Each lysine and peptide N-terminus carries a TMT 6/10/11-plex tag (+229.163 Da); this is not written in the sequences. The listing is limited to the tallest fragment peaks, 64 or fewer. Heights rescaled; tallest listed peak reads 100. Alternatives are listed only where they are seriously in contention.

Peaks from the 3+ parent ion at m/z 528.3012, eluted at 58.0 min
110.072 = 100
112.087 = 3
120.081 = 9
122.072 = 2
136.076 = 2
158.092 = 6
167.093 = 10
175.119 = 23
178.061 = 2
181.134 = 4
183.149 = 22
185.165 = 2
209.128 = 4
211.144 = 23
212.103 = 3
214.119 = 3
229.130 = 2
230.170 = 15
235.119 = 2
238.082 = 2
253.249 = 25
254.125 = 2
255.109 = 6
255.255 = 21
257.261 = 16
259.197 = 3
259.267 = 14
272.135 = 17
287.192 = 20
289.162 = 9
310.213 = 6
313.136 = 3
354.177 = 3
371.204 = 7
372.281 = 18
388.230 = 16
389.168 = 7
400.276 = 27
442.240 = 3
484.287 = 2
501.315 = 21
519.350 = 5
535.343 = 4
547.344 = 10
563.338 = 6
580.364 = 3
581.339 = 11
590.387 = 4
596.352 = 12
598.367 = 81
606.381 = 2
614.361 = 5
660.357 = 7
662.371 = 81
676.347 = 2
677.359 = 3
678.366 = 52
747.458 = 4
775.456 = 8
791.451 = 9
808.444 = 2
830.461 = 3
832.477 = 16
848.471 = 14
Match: GLFDLGH[Oxidation]PLVNR, more likely than not, 70%
Observed mass: 1581.882 Da
Ion assignments: {"y_1": 175.119, "y_2": 289.162, "y_3": 388.230, "y_4": 501.315, "y_5": 598.367, "y_7": 808.444, "b_1": 287.192, "b_2": 400.276, "b_3": 547.344, "b_4": 662.371, "b_5": 775.456, "b_6": 832.477, "y_1-NH3": 158.092, "y_2-NH3": 272.135, "y_3-NH3": 371.204, "y_4-NH3": 484.287, "y_5-NH3": 581.339, "a_1": 259.197, "a_2": 372.281, "a_3": 519.350, "a_5": 747.458, "PL-CO internal": 183.149, "PL internal": 211.144, "VN internal": 214.119, "PLV internal": 310.213, "imm(H)": 110.072, "imm(R-NH3)": 112.087, "imm(F)": 120.081, "tag ion": 230.170}

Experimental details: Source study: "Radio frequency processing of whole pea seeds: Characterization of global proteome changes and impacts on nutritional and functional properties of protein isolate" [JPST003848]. Source organism: Lathyrus oleraceus subsp. oleraceus. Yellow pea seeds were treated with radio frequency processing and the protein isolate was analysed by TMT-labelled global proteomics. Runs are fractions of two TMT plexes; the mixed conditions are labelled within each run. Sample conditions: material: seed protein isolate. Cleaved with trypsin. MS used: Q Exactive.